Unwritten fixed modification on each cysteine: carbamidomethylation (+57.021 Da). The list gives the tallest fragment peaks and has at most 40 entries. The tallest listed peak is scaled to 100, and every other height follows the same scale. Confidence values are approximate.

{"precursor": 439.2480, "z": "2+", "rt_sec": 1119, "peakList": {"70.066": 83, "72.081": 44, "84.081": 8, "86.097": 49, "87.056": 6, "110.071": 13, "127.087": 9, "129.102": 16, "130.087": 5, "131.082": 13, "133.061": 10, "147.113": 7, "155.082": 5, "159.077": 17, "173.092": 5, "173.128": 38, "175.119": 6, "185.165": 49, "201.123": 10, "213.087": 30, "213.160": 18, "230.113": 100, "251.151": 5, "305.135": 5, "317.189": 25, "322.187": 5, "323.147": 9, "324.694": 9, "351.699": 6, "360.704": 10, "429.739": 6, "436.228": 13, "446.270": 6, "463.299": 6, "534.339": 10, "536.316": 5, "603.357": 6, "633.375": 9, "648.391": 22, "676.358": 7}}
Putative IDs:
- VLIHANPN (confidence 0.98)
Chemical formula: C39H64N12O11
Monoisotopic mass: 876.4818 Da
Precursor mass error: -0.3 ppm
Explained intensity: 65%
Bonds covered: 5 of 7
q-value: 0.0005
Observed mass: 876.481 Da
Peptide ends: one end was not made by the enzyme
Residues whose order the peaks leave open: V1-L2, I3-H4
Peak annotations: 133.061 [y1+], 230.113 [y2+], 213.160 [b2+], 463.299 [b4+], 534.339 [b5+], 324.694 [b6++], 213.087 [y2-NH3+], 185.165 [a2+], 251.151 [int IH], 322.187 [int IHA], 323.147 [int HAN], 436.228 [int IHAN], 70.066 [P immonium], 72.081 [V immonium], 86.097 [L/I immonium], 87.056 [N immonium], 110.071 [H immonium]

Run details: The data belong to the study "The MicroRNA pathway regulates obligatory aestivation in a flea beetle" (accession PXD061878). The material is from Psylliodes chrysocephalus. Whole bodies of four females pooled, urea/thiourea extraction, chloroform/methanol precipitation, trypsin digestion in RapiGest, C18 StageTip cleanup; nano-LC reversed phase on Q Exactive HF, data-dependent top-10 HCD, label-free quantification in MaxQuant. Digestion was done with trypsin. Fragmentation mode: HCD.